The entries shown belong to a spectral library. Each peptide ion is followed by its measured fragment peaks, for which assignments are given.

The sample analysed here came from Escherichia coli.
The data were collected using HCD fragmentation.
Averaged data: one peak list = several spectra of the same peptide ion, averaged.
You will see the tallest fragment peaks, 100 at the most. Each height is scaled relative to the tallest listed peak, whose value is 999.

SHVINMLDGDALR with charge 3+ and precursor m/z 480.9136
101.071 | 16
102.055 | 13
104.053 | 300 = immonium M
110.072 | 55 = immonium H
112.087 | 12 = immonium R-NH3
116.071 | 11
120.081 | 125
127.050 | 13
129.102 | 64
130.086 | 18
136.076 | 33
143.118 | 12
145.061 | 19
147.113 | 33
157.133 | 22 = internal-AL-CO
158.092 | 36 = y1-NH3
173.128 | 122
175.119 | 213 = y1
183.113 | 14
183.149 | 13
185.128 | 19 = internal-AL
185.165 | 17 = internal-VI-CO
187.144 | 12
197.103 | 15 = a2
199.180 | 27
201.123 | 81 = internal-LD-CO
204.134 | 16
205.131 | 24
208.072 | 21
213.160 | 14 = internal-VI
215.139 | 10
217.137 | 26
225.098 | 287 = b2
228.134 | 10 = internal-IN
229.118 | 41 = internal-LD
237.135 | 19 = internal-HV
244.093 | 26 = internal-GDA
254.149 | 11
260.197 | 21
271.176 | 48 = y2-NH3
276.151 | 18 = b5 2+
288.083 | 56 = internal-DGD
288.203 | 47 = y2
295.158 | 69
303.671 | 41
306.155 | 17 = b3-H2O
309.156 | 11
319.161 | 35
322.177 | 16
324.166 | 317 = b3
327.203 | 25 = internal-VIN
333.157 | 18 = b6-NH3 2+
341.109 | 10
341.671 | 12 = b6 2+
342.213 | 20 = y3-NH3
353.218 | 42
359.120 | 52 = internal-DGDA
359.240 | 343 = y3
362.182 | 22
378.214 | 12
381.213 | 23
409.256 | 15 = a4
437.251 | 125 = b4
444.210 | 11
452.286 | 31
457.241 | 11 = y4-NH3
458.243 | 17 = internal-VINM
470.181 | 11
474.267 | 75 = y4
492.257 | 27
506.273 | 25
514.262 | 12 = y5-NH3
523.300 | 49 = a5
531.288 | 490 = y5
534.270 | 14 = b5-NH3
545.303 | 14
551.294 | 507 = b5
569.249 | 37
577.310 | 58
583.265 | 22
589.309 | 11
606.336 | 52
628.304 | 82 = y6-H2O
629.294 | 41 = y6-NH3
637.315 | 10
646.314 | 999 = y6
654.339 | 58 = a6
656.303 | 10
664.322 | 38 = b6-H2O
665.309 | 40 = b6-NH3
682.334 | 447 = b6
692.371 | 15
741.386 | 27 = y7-H2O
759.394 | 113 = y7
Match probability: 99%

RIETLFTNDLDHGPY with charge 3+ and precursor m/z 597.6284
124.477 | 305
124.485 | 235
124.497 | 416
124.511 | 396
124.521 | 560
124.532 | 436
124.541 | 484
124.556 | 390
127.087 | 70 = b2-NH3 2+
129.066 | 47
129.102 | 157
130.086 | 75
136.076 | 399 = immonium Y
147.113 | 168
155.081 | 115
157.134 | 74
159.092 | 136
169.097 | 378
169.133 | 78
171.113 | 61
173.092 | 57
175.119 | 124
176.107 | 43
183.149 | 78
185.128 | 102
195.087 | 97
199.108 | 81
199.180 | 82
201.087 | 59
201.123 | 89
211.144 | 127
216.098 | 52
225.098 | 69
226.118 | 242
227.102 | 128
229.154 | 145
233.165 | 654
246.156 | 108
249.123 | 50
251.150 | 569
253.093 | 168
254.150 | 43
261.159 | 91
279.134 | 182 = y2
301.782 | 503
310.114 | 81 = internal-DHG
336.155 | 98 = y3
345.213 | 513
366.177 | 78 = internal-LDH
399.234 | 118 = b3
472.287 | 57 = a4
473.214 | 175 = y4
482.272 | 78 = b4-H2O
485.186 | 186
500.282 | 433 = b4
569.342 | 207
585.371 | 365 = a5
588.241 | 122 = y5
613.366 | 999 = b5
652.266 | 62
701.324 | 79 = y6
732.440 | 223 = a6
760.435 | 450 = b6
816.352 | 128 = y7
843.471 | 54 = b7-H2O
930.393 | 159 = y8
933.434 | 276
969.560 | 244
1031.442 | 95 = y9
Match probability: 99%

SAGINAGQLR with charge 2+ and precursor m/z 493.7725
120.081 | 107
127.087 | 70
129.066 | 34
129.103 | 387
130.050 | 23
130.087 | 208
131.082 | 368 = a2
136.076 | 215
138.066 | 28
141.066 | 39 = b2-H2O
141.102 | 25
143.082 | 36
143.118 | 519
147.113 | 299
155.081 | 79
156.077 | 139
157.061 | 32
157.134 | 44
158.093 | 147 = y1-NH3
159.077 | 280 = b2
166.061 | 44
171.077 | 47
171.113 | 131
173.092 | 248
175.119 | 538 = y1
181.061 | 25
183.113 | 63
185.129 | 29
185.165 | 42
191.118 | 49
197.129 | 76
198.088 | 34 = b3-H2O
199.180 | 55
200.140 | 70
201.087 | 308
201.123 | 96
203.067 | 35
204.135 | 27
207.113 | 24
213.087 | 26
215.139 | 77
216.098 | 399 = b3
218.150 | 303
219.113 | 77
221.104 | 55
225.123 | 24
227.175 | 35
228.135 | 59
237.122 | 120
239.114 | 44
240.135 | 37
243.134 | 35
244.093 | 26
245.077 | 67
246.156 | 125
249.098 | 203
251.104 | 25
257.125 | 27 = internal-AGQ
258.145 | 79
259.140 | 76
267.109 | 468
269.160 | 29
271.176 | 88 = y2-NH3
285.156 | 41 = internal-GIN
288.203 | 68 = y2
292.138 | 58
294.147 | 25
300.155 | 83
301.128 | 91
301.188 | 111
311.173 | 25 = b4-H2O
313.115 | 42
331.234 | 113
332.109 | 34
340.139 | 25
362.184 | 52
371.165 | 26 = internal-NAGQ
380.193 | 341
384.167 | 55
402.177 | 94
426.200 | 48 = b5-NH3
429.191 | 32
444.320 | 55
456.259 | 37 = y4-NH3
473.284 | 347 = y4
476.268 | 84
477.244 | 54
544.321 | 296 = y5
558.238 | 25
641.337 | 171 = y6-NH3
658.364 | 999 = y6
669.330 | 37
672.280 | 36
688.385 | 34
703.405 | 47
771.452 | 75 = y7
773.343 | 33
811.442 | 43 = y8-NH3
828.470 | 356 = y8
845.386 | 28
Match probability: 99%

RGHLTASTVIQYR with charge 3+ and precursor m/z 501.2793
110.072 | 346 = immonium H
112.087 | 74 = immonium R-NH3
115.087 | 78
116.071 | 65
120.081 | 250
129.102 | 357
130.086 | 127
136.076 | 426 = immonium Y
143.081 | 87
145.097 | 89 = internal-TA-CO
147.113 | 160
153.066 | 59
155.081 | 71 = internal-TA-H2O
158.092 | 134 = y1-NH3
159.077 | 63 = internal-AS
162.101 | 104
171.077 | 83 = internal-ST-H2O
173.092 | 94 = internal-TA
173.129 | 210 = internal-TV-CO
175.119 | 419 = y1
176.098 | 105 = b3 2+
183.113 | 68 = internal-TV-H2O
185.165 | 182 = internal-VI-CO
187.144 | 82 = internal-LT-CO
189.087 | 51 = internal-ST
197.128 | 110 = internal-LT-H2O
201.124 | 153 = internal-TV
213.160 | 79 = internal-VI
215.139 | 65 = internal-LT
218.643 | 64
224.139 | 55
232.640 | 132 = b4 2+
242.114 | 69
242.150 | 109 = internal-IQ
260.161 | 138
261.150 | 106
270.145 | 67
274.159 | 616 = b5-H2O 2+
283.164 | 386 = b5 2+
295.680 | 133
309.677 | 203 = b6-H2O 2+
318.683 | 238 = b6 2+
321.156 | 129 = y2-NH3
323.194 | 142 = a3
338.182 | 170 = y2
351.189 | 936 = b3
353.193 | 205 = b7-H2O 2+
362.199 | 79 = b7 2+
394.712 | 186
403.718 | 132 = b8-H2O 2+
431.204 | 75
436.278 | 149 = a4
449.215 | 103 = y3-NH3
464.273 | 218 = b4
466.241 | 456 = y3
547.310 | 92 = b5-H2O
565.321 | 107 = b5
579.325 | 999 = y4
608.363 | 124 = a6
636.358 | 166 = b6
678.394 | 463 = y5
705.378 | 88 = b7-H2O
723.390 | 74 = b7
779.441 | 298 = y6
796.442 | 92 = a8
806.424 | 170 = b8-H2O
824.437 | 119 = b8
830.452 | 109
866.473 | 378 = y7
895.510 | 80 = a9
923.506 | 75 = b9
937.511 | 259 = y8
1038.558 | 98 = y9
Match probability: 99%